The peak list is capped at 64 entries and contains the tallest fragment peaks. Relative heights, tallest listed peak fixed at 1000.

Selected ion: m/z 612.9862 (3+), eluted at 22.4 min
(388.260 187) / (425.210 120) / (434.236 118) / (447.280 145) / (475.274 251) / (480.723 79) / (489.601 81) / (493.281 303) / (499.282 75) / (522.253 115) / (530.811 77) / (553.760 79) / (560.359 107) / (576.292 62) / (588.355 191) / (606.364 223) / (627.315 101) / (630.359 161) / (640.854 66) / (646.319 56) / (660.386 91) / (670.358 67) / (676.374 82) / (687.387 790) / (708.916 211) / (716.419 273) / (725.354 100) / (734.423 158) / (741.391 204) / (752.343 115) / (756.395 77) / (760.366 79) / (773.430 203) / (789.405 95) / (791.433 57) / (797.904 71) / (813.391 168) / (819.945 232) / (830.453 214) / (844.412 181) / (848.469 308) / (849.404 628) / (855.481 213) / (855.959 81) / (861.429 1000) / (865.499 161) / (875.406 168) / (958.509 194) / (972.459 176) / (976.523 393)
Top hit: EILHIQGGQC(pam)GNQIGAK [very likely]
PTMs: propionamide on C10; Molecular formula: C77H129N25O25S; Mass error: +3.0 ppm; Explained intensity: 60%; Backbone bonds with an ion: 10 of 16; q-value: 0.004; Order not fixed by the main ion series: E1-I2, L3-H4, N12-Q13, I14-K17
Annotated peaks:
(388.260 187) <y4> / (425.210 120) <n/a> / (434.236 118) <n/a> / (447.280 145) <n/a> / (475.274 251) <b4-H2O> / (480.723 79) <n/a> / (489.601 81) <n/a> / (493.281 303) <b4> / (499.282 75) <y5-NH3> / (522.253 115) <n/a> / (530.811 77) <n/a> / (553.760 79) <n/a> / (560.359 107) <n/a> / (576.292 62) <n/a> / (588.355 191) <b5-H2O> / (606.364 223) <b5> / (627.315 101) <n/a> / (630.359 161) <y6> / (640.854 66) <n/a> / (646.319 56) <n/a> / (660.386 91) <n/a> / (670.358 67) <y7-NH3> / (676.374 82) <n/a> / (687.387 790) <y7> / (708.916 211) <n/a> / (716.419 273) <b6-H2O> / (725.354 100) <b13^2> / (734.423 158) <b6> / (741.391 204) <n/a> / (752.343 115) <n/a> / (756.395 77) <n/a> / (760.366 79) <n/a> / (773.430 203) <b7-H2O> / (789.405 95) <y15-NH3^2> / (791.433 57) <b7> / (797.904 71) <y15^2> / (813.391 168) <n/a> / (819.945 232) <n/a> / (830.453 214) <b8-H2O> / (844.412 181) <y8-NH3> / (848.469 308) <b8> / (849.404 628) <n/a> / (855.481 213) <n/a> / (855.959 81) <n/a> / (861.429 1000) <y8> / (865.499 161) <n/a> / (875.406 168) <n/a> / (958.509 194) <b9-H2O> / (972.459 176) <y9-NH3> / (976.523 393) <b9>

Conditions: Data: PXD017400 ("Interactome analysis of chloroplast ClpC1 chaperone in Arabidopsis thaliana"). Sample species: Arabidopsis thaliana. The sample: material: rosette leaf, StrepTactin affinity eluate. Enzymatic digestion was performed using trypsin. MS/MS acquired on Q Exactive.